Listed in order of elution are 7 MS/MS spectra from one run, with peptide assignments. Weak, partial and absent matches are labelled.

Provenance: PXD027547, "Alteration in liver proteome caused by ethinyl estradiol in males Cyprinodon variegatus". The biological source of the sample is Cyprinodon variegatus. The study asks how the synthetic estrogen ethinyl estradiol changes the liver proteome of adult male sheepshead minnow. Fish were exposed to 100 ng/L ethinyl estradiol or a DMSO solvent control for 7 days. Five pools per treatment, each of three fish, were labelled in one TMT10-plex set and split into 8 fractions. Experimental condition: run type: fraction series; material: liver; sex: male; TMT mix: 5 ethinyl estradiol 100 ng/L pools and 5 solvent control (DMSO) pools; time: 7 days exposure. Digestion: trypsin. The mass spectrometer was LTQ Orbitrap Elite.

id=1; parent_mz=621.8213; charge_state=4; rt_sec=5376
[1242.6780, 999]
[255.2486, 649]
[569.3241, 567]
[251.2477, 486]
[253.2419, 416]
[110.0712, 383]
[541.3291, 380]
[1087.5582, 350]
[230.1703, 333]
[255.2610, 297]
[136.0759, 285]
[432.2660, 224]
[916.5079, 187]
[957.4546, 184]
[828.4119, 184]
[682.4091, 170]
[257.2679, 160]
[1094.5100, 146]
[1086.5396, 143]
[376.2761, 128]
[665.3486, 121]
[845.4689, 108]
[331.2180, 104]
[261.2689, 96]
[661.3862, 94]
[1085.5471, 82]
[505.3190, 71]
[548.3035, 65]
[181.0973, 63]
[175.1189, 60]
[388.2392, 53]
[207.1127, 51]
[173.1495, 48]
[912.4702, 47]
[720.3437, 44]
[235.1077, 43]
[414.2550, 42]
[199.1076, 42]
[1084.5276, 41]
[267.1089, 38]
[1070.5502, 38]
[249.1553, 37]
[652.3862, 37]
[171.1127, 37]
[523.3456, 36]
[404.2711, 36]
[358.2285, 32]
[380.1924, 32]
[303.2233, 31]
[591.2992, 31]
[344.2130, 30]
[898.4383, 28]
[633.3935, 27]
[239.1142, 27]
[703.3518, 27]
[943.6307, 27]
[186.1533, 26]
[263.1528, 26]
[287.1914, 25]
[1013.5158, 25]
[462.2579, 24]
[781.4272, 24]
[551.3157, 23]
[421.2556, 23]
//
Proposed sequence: [+229.1629]-TTHIYAYPTLHEYC[+57.0215]EK[+229.1629] (99%)
Fragment matches: Imm-H 110.0712, Imm-Y 136.0759, cleaved tag 230.1703, a1+ 303.2233, b1+ 331.2180, y1+ 376.2761, internal LHE 380.1924, a2+ 404.2711, b2-H2O+ 414.2550, b2+ 432.2660, y2+ 505.3190, a3+ 541.3291, b3-H2O+ 551.3157, b3+ 569.3241, y3+ 665.3486, b4+ 682.4091, y9++ 703.3518, y4+ 828.4119, b5+ 845.4689, b6+ 916.5079, y5+ 957.4546, y6+ 1094.5100

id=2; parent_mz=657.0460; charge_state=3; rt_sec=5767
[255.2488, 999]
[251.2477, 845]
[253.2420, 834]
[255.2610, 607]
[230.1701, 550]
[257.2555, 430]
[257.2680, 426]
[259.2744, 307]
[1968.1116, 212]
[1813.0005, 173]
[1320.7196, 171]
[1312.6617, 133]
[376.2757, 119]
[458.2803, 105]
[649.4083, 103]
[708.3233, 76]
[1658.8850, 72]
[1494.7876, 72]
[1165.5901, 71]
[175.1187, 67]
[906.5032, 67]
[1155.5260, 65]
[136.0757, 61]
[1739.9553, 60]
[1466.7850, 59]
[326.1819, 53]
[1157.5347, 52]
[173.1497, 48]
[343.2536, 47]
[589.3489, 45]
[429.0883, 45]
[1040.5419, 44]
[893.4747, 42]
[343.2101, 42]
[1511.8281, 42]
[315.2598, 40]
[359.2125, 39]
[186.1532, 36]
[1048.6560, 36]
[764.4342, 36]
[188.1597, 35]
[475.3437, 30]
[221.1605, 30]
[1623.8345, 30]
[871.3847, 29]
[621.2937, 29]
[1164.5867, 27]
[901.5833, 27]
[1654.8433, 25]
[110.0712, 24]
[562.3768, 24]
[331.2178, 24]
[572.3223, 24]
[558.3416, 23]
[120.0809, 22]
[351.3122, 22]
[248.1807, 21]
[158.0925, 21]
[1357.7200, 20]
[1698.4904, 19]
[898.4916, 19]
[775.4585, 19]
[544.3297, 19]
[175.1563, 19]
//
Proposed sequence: [+229.1629]-LN[+0.9840]NK[+229.1629]FEDSSVK[+229.1629] (90%)
Fragment matches: Imm-F 120.0809, cleaved tag 230.1701, a1+ 315.2598, b1+ 343.2536, y1+ 376.2757, b2+ 458.2803, y2+ 475.3437, a3+ 544.3297, y3+ 562.3768, b3+ 572.3223, y4+ 649.4083, y5+ 764.4342, y6+ 893.4747, y7+ 1040.5419, b7+ 1320.7196, a9+ 1466.7850, b9+ 1494.7876

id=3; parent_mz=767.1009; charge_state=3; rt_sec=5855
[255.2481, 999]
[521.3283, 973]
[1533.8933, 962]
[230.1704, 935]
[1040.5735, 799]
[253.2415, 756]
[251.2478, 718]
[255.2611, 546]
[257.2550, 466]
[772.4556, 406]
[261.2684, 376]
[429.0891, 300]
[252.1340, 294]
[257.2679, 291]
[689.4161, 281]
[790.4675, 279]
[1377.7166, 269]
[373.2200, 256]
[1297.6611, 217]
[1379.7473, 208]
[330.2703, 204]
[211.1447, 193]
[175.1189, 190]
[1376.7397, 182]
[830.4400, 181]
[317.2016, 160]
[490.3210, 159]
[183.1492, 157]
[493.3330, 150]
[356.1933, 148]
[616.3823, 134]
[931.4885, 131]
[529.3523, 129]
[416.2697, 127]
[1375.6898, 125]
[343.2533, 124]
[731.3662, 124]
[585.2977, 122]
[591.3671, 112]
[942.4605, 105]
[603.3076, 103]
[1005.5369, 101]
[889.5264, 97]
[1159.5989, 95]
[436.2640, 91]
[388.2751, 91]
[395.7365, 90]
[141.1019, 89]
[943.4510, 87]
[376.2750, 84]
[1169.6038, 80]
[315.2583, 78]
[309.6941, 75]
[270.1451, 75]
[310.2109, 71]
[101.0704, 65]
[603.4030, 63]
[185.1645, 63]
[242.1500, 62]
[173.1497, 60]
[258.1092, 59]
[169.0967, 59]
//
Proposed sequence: K[+229.1629]YPATVIQEPLVQTEPTR (95%)
Fragment matches: Imm-Q 101.0704, y1+ 175.1189, cleaved tag 230.1704, internal PAT-H2O 252.1340, internal PAT 270.1451, b3++ 309.6941, internal PLV 310.2109, a1+ 330.2703, y3-NH3+ 356.1933, y3+ 373.2200, b5++ 395.7365, b6-H2O++ 436.2640, a2+ 493.3330, b2+ 521.3283, y5-H2O+ 585.2977, y5+ 603.3076, b4+ 689.4161, y6+ 731.3662, b5-H2O+ 772.4556, b5+ 790.4675, y7+ 830.4400, b6+ 889.5264, y9+ 1040.5735, y10+ 1169.6038, y11+ 1297.6611

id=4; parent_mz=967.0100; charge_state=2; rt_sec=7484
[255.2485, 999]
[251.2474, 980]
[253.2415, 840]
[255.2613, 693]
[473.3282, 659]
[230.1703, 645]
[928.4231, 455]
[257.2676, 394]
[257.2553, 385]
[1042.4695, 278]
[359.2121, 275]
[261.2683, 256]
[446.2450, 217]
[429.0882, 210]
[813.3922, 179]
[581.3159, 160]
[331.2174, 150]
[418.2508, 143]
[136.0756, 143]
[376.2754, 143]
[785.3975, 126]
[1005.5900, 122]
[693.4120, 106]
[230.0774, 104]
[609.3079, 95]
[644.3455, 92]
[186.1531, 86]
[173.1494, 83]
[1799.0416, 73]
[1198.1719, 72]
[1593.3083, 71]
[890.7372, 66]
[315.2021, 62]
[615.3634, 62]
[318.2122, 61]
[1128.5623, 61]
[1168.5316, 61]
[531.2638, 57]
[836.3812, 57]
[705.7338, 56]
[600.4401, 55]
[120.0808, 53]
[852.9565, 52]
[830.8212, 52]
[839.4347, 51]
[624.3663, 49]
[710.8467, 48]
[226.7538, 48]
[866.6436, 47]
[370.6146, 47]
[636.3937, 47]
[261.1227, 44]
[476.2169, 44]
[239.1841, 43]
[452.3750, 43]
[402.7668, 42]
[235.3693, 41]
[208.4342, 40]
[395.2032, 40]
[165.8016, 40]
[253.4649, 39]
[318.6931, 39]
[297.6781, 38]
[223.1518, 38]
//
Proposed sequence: [+229.1629]-ESYGFN[+0.9840]NVVGYPK[+229.1629] (90%)
Fragment matches: Imm-F 120.0808, Imm-Y 136.0756, cleaved tag 230.1703, a1+ 331.2174, b1+ 359.2121, y1+ 376.2754, a2+ 418.2508, b2+ 446.2450, y2+ 473.3282, internal FN[+0.9840]NV 476.2169, a3+ 581.3159, b3+ 609.3079, y3+ 636.3937, y4+ 693.4120, a5+ 785.3975, b5+ 813.3922, b6+ 928.4231, y7+ 1005.5900, b7+ 1042.4695

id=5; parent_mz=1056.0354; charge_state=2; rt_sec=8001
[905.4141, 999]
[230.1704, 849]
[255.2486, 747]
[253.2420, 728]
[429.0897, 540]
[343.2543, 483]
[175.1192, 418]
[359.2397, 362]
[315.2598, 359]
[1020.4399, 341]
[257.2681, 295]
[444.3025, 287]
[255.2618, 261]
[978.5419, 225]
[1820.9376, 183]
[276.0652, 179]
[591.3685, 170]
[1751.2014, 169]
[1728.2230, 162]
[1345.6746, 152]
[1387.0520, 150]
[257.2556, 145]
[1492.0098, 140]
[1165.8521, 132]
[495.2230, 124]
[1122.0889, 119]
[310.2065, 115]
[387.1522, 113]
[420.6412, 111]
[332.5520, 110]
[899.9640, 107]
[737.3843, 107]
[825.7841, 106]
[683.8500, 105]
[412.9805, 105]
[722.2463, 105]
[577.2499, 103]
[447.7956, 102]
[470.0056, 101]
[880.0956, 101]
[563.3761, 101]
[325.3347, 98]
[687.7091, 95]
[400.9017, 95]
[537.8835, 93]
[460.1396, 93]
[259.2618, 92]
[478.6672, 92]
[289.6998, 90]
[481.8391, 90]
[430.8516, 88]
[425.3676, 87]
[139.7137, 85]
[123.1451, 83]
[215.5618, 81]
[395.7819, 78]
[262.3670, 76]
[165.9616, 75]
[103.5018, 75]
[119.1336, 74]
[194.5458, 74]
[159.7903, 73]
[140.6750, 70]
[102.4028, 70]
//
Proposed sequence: [+229.1629]-LTFTGTQIN[+0.9840]EAAC[+57.0215]DLAR (50%)
Fragment matches: y1+ 175.1192, cleaved tag 230.1704, a1+ 315.2598, b1+ 343.2543, y3+ 359.2397, internal N[+0.9840]EAA 387.1522, b2+ 444.3025, a3+ 563.3761, b3+ 591.3685, y8+ 905.4141, b7+ 978.5419, y9+ 1020.4399

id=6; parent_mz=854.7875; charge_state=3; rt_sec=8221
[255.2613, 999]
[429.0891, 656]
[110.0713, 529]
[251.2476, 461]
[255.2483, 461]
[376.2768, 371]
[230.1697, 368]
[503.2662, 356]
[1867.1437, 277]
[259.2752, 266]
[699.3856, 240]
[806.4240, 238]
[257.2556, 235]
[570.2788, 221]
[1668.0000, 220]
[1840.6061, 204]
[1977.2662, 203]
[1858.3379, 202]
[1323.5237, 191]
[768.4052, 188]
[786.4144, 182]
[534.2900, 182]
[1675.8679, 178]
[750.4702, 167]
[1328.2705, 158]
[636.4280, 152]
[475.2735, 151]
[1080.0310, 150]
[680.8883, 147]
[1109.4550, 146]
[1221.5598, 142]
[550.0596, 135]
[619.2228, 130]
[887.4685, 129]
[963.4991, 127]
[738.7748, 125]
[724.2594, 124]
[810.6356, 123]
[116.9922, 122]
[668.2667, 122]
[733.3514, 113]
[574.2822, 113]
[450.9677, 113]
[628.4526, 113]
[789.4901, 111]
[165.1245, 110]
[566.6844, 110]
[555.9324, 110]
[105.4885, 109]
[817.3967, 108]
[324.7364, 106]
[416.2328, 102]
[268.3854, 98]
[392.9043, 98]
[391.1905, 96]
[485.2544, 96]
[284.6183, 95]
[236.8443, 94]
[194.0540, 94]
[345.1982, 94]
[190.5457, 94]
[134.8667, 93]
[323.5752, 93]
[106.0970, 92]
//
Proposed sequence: [+229.1629]-DASPVSTHDSSTN[+0.9840]GLINFLK[+229.1629] (90%)
Fragment matches: Imm-H 110.0713, cleaved tag 230.1697, b1+ 345.1982, y1+ 376.2768, b2+ 416.2328, a3+ 475.2735, b3-H2O+ 485.2544, b3+ 503.2662, b9++ 570.2788, y3+ 636.4280, b5+ 699.3856, y4+ 750.4702, b6-H2O+ 768.4052, b6+ 786.4144, b7+ 887.4685, y13+ 1675.8679

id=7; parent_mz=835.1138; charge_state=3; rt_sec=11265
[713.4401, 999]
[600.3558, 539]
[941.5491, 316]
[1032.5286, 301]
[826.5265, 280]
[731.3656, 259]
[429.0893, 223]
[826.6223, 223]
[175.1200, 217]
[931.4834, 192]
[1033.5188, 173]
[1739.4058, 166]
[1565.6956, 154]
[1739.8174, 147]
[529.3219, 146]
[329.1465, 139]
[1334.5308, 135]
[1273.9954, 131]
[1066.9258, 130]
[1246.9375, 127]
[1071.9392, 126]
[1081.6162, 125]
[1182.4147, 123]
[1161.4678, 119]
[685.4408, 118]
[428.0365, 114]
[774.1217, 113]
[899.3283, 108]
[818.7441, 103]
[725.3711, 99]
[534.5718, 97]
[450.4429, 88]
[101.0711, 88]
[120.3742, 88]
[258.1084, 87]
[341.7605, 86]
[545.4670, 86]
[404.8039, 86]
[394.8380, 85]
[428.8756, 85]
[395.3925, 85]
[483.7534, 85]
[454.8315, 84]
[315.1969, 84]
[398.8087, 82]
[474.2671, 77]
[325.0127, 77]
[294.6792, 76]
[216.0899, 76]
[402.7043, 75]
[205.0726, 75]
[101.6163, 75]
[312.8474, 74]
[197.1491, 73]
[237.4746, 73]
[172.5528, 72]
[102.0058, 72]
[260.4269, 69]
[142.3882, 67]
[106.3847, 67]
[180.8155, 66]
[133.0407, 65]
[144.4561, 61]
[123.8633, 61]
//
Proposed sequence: [+229.1629]-EGLALIN[+0.9840]GTQMITSLGAEAVER (90%)
Fragment matches: Imm-Q 101.0711, y1+ 175.1200, internal GAE 258.1084, internal GAEA 329.1465, y4+ 474.2671, b3+ 529.3219, b4+ 600.3558, a5+ 685.4408, b5+ 713.4401, y7+ 731.3656, b6+ 826.5265, y9+ 931.4834, b7+ 941.5491, y10+ 1032.5286, b9-H2O+ 1081.6162